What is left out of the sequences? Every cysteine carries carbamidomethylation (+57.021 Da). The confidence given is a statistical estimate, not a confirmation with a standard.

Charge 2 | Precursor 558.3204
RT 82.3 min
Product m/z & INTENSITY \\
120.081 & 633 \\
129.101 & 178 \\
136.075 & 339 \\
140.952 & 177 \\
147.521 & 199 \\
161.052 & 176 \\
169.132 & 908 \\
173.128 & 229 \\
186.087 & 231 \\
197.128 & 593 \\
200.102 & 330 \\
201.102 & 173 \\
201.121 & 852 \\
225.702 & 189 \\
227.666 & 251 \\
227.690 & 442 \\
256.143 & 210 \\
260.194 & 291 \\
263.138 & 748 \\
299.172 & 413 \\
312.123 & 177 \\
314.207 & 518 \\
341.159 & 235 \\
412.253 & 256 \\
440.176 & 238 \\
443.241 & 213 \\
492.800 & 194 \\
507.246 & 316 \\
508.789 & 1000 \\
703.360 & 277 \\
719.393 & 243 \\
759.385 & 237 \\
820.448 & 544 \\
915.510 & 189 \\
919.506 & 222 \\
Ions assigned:
136.075 → immonium Y
169.132 → a2
197.128 → b2
201.121 → y2
314.207 → y3
443.241 → y4
703.360 → int PVTYLE
719.393 → y6
820.448 → y7
915.510 → b8
919.506 → y8
Match: VPVTYLELLS(-h2o)
Match confidence: fairly confident
PTMs: dehydration on S10
Calculated monoisotopic mass: 1114.6274 Da
Precursor error: -1.0 ppm
Share of listed intensity explained: 39%
Cleavages seen: 6 of 9
From protein: Endophilin-B2 (SH3GLB2, Q9NR46)
Location: 386-395
Protein's organism: Homo sapiens
Neutral mass: 1114.626 Da

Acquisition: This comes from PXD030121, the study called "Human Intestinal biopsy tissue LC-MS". Sampled organism(s): Homo sapiens. Proteomic analysis of colon biopsy tissue from ulcerative colitis patients, comparing responders and non-responders to infliximab, and severe versus mild disease without infliximab history. The aim is to identify candidate drug targets and predictors of non-response to infliximab. The protease used was trypsin. Acquisition: HCD on Orbitrap Exploris 480.